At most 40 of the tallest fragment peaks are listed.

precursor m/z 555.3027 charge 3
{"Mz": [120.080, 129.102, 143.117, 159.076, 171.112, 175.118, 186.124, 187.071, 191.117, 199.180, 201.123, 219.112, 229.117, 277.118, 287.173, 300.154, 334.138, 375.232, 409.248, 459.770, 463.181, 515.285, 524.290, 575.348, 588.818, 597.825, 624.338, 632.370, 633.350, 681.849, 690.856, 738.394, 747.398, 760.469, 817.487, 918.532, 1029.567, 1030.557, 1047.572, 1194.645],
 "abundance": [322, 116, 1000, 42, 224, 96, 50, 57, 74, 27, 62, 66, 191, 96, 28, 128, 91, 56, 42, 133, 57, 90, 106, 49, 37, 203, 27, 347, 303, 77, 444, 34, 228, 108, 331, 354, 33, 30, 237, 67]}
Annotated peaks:
175.118,y1 +R
375.232,y3 +SI
575.348,y5 +SI
632.370,y6 +G
760.469,y7 +K
817.487,y8 +G
409.248,y8^2
918.532,y9 +T
459.770,y9^2
1047.572,y10 +E
524.290,y10^2
1194.645,y11 +F
597.825,y11^2
633.350,y12^2 +A
690.856,y13^2 +D
747.398,y14^2 +I
171.112,b2 +GI
1029.567,y10-18
1030.557,y10-17
515.285,y10-18^2
588.818,y11-18^2
624.338,y12-18^2
681.849,y13-18^2
738.394,y14-18^2
143.117,a2
159.076,internal TG
186.124,internal GK
187.071,internal DA
191.117,internal AF-28
201.123,internal SI
219.112,internal AF
229.117,internal ID
277.118,internal FE
287.173,internal TGK
300.154,internal IDA
334.138,internal DAF
463.181,internal DAFE
120.080,Imm-F
Rank 1: GIIDAFETGKGSISIR, probability 0.99
Chemical formula: C73H122N20O24
Calculated monoisotopic mass: 1662.8941 Da
Precursor error: -4.7 ppm
Backbone bonds with an ion: 12 of 15
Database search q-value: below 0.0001
Measured neutral mass: 1662.886 Da

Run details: Digested with trypsin. Instrument and fragmentation method: Orbitrap Exploris 480, HCD.